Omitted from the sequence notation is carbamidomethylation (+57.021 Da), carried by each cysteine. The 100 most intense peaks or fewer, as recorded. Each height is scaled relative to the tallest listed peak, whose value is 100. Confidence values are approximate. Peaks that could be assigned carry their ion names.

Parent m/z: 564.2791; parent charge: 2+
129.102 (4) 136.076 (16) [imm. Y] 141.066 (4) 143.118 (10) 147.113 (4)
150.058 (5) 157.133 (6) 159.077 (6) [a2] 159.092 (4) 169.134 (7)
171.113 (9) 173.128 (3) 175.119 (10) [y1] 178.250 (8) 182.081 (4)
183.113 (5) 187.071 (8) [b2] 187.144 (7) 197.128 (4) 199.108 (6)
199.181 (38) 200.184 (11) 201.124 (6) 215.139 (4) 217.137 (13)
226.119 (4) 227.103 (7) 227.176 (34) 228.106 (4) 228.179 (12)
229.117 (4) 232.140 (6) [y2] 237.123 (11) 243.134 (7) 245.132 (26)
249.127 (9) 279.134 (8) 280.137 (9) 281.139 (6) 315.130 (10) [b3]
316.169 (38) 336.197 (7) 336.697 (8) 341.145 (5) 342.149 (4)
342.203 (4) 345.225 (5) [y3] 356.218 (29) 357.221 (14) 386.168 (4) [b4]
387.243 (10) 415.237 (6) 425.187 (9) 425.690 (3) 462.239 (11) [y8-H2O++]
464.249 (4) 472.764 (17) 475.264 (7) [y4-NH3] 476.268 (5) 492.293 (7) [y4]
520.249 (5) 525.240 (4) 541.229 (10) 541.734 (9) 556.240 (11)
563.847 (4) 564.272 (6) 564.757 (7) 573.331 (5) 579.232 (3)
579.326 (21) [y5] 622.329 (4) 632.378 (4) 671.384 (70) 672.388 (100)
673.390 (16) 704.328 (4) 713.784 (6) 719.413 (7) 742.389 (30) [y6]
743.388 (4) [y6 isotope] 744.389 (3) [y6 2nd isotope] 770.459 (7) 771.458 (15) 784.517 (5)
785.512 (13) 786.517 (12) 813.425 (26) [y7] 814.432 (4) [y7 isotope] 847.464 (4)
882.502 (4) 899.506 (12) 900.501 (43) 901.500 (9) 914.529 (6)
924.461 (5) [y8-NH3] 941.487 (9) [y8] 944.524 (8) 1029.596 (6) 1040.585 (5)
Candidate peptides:
1. GEQAYSFLGR | confident
PTMs: none
Formula: C50H74N14O16
Calculated mass: 1126.5407 Da
Precursor mass error: +2.6 ppm
Intensity explained: 18%
Bonds covered: 8 of 9
Precursor neutral mass: 1126.544 Da
Order not fixed by the main ion series: G1-E2

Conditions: The sample under study is from Moorella thermoacetica ATCC 39073. Proteomics of the Moorella thermoacetica-CdS photosynthetic biohybrid system, aiming to clarify electron transport, CO2 fixation and energy production. Experimental condition: strain: ATCC 39073. Cleavage enzyme: trypsin. Spectra were acquired by HCD fragmentation; the instrument was Orbitrap Fusion Lumos.